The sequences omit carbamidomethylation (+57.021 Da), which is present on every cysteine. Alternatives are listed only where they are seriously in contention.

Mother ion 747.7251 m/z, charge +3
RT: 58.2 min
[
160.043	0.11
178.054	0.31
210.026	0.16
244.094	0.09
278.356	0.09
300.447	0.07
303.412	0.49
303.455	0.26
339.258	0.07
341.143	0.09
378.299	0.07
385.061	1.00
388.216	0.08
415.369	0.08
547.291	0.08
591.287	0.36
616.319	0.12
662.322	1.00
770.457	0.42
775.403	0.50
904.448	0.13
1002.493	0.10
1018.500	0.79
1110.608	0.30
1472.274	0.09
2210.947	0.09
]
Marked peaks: y5 at 591.287, y6 at 662.322, y7 at 775.403, y8 at 904.448, y9 at 1018.500, b6 at 770.457, b9 at 1110.608, b9-NH3 2+ at 547.291, internal-NE at 244.094
Suggested sequence: KKVWLDPNEINEIANTNSR
P(correct): 90%
Elemental formula: C97H157N29O32; Monoisotopic mass: 2240.1549 Da; Precursor mass error: -0.7 ppm; Bond coverage: 7 of 18; Protein match: Ribosomal protein L19 (Dvir\GJ22263, B4LL16); Organism: Drosophila virilis; Precursor neutral mass: 2240.153 Da; Stretches of unproven order: K1-D6, P7-E9, N15-R19

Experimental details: The sample originates from Drosophila virilis. Experimental condition: treatment: FLAG pull-down of MSL2vir-FLAG; extract: anti-FLAG affinity purification, on-bead tryptic digest. Proteins were digested with trypsin. Spectra were acquired by HCD fragmentation; the instrument was Q Exactive HF.